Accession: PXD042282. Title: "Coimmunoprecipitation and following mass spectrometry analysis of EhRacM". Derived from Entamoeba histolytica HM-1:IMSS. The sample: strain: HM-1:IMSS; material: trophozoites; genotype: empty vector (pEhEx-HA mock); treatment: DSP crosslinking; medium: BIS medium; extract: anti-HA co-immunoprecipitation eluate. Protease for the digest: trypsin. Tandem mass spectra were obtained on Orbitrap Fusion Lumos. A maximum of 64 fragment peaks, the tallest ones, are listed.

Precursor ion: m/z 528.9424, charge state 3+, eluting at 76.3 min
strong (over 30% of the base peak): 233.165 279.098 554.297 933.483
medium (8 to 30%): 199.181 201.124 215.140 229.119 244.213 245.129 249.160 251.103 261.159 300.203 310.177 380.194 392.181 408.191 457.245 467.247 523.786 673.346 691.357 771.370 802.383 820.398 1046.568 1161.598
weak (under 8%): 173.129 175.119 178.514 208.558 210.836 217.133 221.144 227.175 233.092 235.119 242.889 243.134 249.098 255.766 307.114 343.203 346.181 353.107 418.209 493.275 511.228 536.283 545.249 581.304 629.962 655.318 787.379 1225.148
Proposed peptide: FLYDIIEHPFYK
Confidence: 0.99
Other possibilities: none
Elemental formula: C80H109N15O19
Monoisotopic mass: 1583.8024 Da
Precursor mass error: +1.9 ppm
Explained intensity: 79%
Bond coverage: 9 of 11
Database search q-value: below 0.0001
Assigned peaks: a2 at 233.165, y4 at 554.297, y7 at 933.483, int YD at 279.098, y6 at 820.398, int LYD at 392.181, int YD-CO at 251.103, int DI-CO at 201.124, b2 at 261.159, y9 at 1161.598, y2 at 310.177, y5 at 691.357, y8 at 1046.568, y3 at 457.245, int II-CO at 199.181, int DI at 229.119, y7++ at 467.247, y8++ at 523.786, int PF at 245.129, y6-H2O at 802.383, int IEH at 380.194, int IE-CO at 215.140, int PFY at 408.191, int II at 227.175, y9++ at 581.304, int PF-CO at 217.133, int HPFY at 545.249, int HP at 235.119, y5++ at 346.181, int IE at 243.134, y4-H2O at 536.283, int EHPF at 511.228, int IIEH at 493.275